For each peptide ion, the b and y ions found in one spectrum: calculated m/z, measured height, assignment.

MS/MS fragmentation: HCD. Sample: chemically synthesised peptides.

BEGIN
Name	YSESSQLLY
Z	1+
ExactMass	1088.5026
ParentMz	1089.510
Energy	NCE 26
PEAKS
182.081[9] y1
251.103[34] b2
295.165[30] y2
380.145[72] b3
408.249[19] y3
467.177[126] b4
536.308[100] y4
554.209[44] b5
623.340[40] y5
682.268[417] b6
795.352[999] b7
839.415[16] y7
908.436[630] b8
926.447[20] y8
END

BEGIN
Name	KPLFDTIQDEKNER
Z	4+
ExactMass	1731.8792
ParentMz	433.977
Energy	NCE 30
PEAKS
175.119[499] y1
226.155[177] b2
273.653[118] y4^2+
304.162[95] y2
338.175[312] y5^2+
339.239[544] b3
395.688[276] y6^2+
408.237[51] b7^2+
418.204[341] y3
459.717[999] y7^2+
486.307[240] b4
516.259[644] y8^2+
546.299[257] y4
566.783[364] y9^2+
601.334[435] b5
624.297[252] y10^2+
658.348[96] b11^2+
675.342[271] y5
702.382[695] b6
790.369[305] y6
918.428[203] y7
END

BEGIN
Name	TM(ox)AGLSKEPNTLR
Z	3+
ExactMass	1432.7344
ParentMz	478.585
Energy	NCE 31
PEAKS
175.119[102] y1
249.090[276] b2
288.203[42] y2
300.677[268] y5^2+
320.127[55] b3
377.149[38] b4
389.251[56] y3
417.705[15] b8^2+
429.246[66] y7^2+
472.762[209] y8^2+
490.233[24] b5
503.294[99] y4
529.304[76] y9^2+
557.814[343] y10^2+
577.265[16] b6
593.333[999] y11^2+
600.346[927] y5
666.851[104] y12^2+
729.389[335] y6
834.403[23] b8
857.484[130] y7
944.516[153] y8
END

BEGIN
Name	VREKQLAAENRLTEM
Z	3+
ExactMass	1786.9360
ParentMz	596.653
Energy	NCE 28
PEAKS
150.058[508] y1
279.101[155] y2
321.190[121] b5^2+
377.732[441] b6^2+
413.251[637] b7^2+
448.769[145] b8^2+
513.291[354] b9^2+
641.373[288] b5
648.363[222] b11^2+
649.334[139] y5
704.905[189] b12^2+
755.428[531] b13^2+
763.377[418] y6
819.950[999] b14^2+
892.419[522] y7
963.456[957] y8
1034.494[539] y9
END

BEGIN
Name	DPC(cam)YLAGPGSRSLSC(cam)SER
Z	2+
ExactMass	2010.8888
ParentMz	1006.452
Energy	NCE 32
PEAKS
175.119[40] y1
373.118[19] b3
536.181[16] b4
638.256[5] y5
646.804[8] y12^2+
649.265[16] b5
720.302[10] b6
751.340[3] y6
777.324[9] b7
820.396[4] y15^2+
838.372[11] y7
900.412[13] y16^2+
931.398[3] b9
948.938[999] y17^2+
END

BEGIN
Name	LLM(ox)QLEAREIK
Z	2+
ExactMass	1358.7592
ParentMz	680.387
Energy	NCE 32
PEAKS
147.113[590] y1
227.175[644] b2
260.197[429] y2
374.211[314] b3
389.239[74] y3
486.271[103] b8^2+
493.785[80] y8^2+
502.269[168] b4
545.341[107] y4
550.792[248] b9^2+
567.303[892] y9^2+
615.353[150] b5
616.378[580] y5
623.845[425] y10^2+
745.420[999] y6
858.504[888] y7
986.563[989] y8
1100.577[333] b9
1133.598[462] y9
1213.661[151] b10
END

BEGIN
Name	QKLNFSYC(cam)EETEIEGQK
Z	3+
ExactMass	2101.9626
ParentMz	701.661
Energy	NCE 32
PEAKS
147.113[711] y1
257.161[137] b2
332.193[696] y3
370.245[94] b3
461.235[661] y4
484.288[83] b4
574.320[539] y5
703.362[441] y6
718.388[151] b6
804.410[999] y7
881.452[151] b7
933.452[553] y8
1062.495[481] y9
1222.526[293] y10
END

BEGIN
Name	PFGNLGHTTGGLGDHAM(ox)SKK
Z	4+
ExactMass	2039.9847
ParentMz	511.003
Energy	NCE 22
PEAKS
147.113[113] y1
245.128[167] b2
359.189[160] y6^2+
362.182[246] b7^2+
412.706[146] b8^2+
440.219[36] y13^3+
445.213[37] y8^2+
463.230[55] b9^2+
485.905[79] y14^3+
487.901[64] b15^3+
501.755[88] y9^2+
504.912[131] y15^3+
509.275[41] y4
511.580[810] b16^3+
530.266[25] y10^2+
542.607[39] y16^3+
558.777[120] y11^2+
580.312[41] y5
599.628[999] y18^3+
609.301[221] y12^2+
632.300[302] b19^3+
648.651[737] y19^3+
659.825[243] y13^2+
662.818[131] b14^2+
END

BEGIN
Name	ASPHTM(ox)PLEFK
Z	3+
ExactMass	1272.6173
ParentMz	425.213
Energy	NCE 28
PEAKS
147.113[183] y1
159.076[325] b2
294.181[266] y2
317.184[40] y5^2+
423.224[75] y3
509.755[465] y8^2+
536.308[37] y4
558.281[999] y9^2+
601.797[164] y10^2+
633.361[204] y5
780.396[43] y6
881.444[174] y7
1018.503[30] y8
END